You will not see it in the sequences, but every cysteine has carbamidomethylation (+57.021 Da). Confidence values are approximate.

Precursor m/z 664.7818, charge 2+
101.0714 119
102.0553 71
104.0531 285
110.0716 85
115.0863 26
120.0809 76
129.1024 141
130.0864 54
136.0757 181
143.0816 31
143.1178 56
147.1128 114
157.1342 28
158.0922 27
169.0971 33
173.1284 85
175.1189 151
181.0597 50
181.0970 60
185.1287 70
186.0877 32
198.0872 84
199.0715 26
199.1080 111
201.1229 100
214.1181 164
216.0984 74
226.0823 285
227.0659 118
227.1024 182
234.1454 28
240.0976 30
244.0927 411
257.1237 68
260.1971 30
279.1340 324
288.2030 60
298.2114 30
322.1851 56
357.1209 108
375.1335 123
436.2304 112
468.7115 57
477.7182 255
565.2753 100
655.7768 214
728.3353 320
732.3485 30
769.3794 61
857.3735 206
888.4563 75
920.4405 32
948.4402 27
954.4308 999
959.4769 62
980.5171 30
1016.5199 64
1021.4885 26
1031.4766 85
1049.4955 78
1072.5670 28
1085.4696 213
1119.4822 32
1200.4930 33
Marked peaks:
175.12  y1 +R
322.19  y2 +F
436.23  y3 +N
565.28  y4 +E
728.34  y5 +Y
857.37  y6 +E
954.43  y7 +P
477.72  y7^2+
1085.47  y8 +M
1200.49  y9 +D
244.09  b2 +QD
375.13  b3 +M
158.09  y1-17
468.71  y7-18^2+
226.08  b2-18
227.07  b2-17
357.12  b3-18
101.07  a1
216.10  a2
655.78  prec-18^2+
199.11  internal-PE-28
227.10  internal-PE
102.06  imm E
104.05  imm M
120.08  imm F
136.08  imm Y
Proposed peptides:
1. QDMPEYENFR: high, 99%
Elemental formula: C57H81N15O20S; Species: Homo sapiens; Precursor neutral mass: 1327.549 Da

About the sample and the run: Source organism: Homo sapiens. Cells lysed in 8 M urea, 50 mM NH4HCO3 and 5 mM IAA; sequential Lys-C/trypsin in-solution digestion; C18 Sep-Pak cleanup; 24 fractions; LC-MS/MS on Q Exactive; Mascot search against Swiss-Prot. Experimental condition: run type: fraction series; strain: Hep3B; material: cells; health: hepatocellular carcinoma; method: Q Exactive, data-dependent LC-MS/MS; fraction: fraction 19. Fragmentation method: HCD.